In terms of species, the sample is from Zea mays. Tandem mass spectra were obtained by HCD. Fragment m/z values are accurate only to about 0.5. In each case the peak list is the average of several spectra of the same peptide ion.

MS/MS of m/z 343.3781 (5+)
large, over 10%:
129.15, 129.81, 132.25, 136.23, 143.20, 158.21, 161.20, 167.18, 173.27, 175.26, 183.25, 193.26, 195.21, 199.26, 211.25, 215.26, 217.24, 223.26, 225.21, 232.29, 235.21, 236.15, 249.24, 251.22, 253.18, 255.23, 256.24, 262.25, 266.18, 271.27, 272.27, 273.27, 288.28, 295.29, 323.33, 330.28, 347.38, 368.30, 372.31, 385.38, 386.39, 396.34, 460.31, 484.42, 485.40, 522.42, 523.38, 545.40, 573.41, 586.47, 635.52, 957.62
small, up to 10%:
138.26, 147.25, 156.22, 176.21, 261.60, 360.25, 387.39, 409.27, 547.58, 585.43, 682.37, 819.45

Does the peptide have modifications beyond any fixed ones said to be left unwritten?
No reportable modification.

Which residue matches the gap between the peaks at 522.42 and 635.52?
The match is leucine or isoleucine (L/I): gap 113.10, residue mass 113.08.

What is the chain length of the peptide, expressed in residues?
A total of 16 residues.

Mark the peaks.
* 175.26 = y1
* 288.28 = y2
* 385.38 = y3
* 193.26 = y3++
* 522.42 = y4
* 635.52 = y5
* 957.62 = y9
* 485.40 = y13+++
* 158.21 = y1-NH3
* 271.27 = y2-NH3
* 368.30 = y3-NH3
* 232.29 = a3
* 386.39 = y3 iso1
* 523.38 = y4 iso1

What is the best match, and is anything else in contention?
ASTPFDHGAGHIHPLR
Assignment confidence: 0.99

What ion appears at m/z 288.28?
The ion y2 accounts for m/z 288.28: the last 2 residues (LR), charge 1+.

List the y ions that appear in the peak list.
y1, y2, y3, y4, y5, y9 and y13.